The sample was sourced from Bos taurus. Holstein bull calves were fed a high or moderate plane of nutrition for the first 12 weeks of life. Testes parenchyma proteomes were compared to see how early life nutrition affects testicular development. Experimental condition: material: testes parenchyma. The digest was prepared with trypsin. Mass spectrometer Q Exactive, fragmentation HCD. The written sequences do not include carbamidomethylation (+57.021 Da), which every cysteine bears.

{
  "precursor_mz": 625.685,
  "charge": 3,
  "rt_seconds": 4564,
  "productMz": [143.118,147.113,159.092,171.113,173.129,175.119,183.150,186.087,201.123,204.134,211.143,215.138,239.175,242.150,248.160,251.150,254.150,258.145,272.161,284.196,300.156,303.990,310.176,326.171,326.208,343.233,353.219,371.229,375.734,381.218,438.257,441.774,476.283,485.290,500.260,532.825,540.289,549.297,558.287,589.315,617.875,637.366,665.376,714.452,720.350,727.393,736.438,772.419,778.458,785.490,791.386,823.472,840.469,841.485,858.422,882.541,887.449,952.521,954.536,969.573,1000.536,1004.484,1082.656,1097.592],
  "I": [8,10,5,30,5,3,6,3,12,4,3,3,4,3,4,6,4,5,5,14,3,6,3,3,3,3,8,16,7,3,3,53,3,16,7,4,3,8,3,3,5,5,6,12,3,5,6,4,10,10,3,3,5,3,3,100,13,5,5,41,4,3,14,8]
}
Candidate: GLHTKGALPLDTITFYK (very strong)
Formula: C88H139N21O24 | Calculated monoisotopic mass: 1874.0302 Da | Organism: Bos taurus
Assigned peaks:
147.11 → y1
310.18 → y2
558.29 → y4
772.42 → y6
887.45 → y7
1000.54 → y8
1097.59 → y9
549.30 → y9 2+
171.11 → b2
665.38 → b7
778.46 → b8
438.26 → b9 2+
540.29 → y4-H2O
381.22 → b8-NH3 2+
143.12 → a2
242.15 → int(GAL)
326.17 → int(PLD)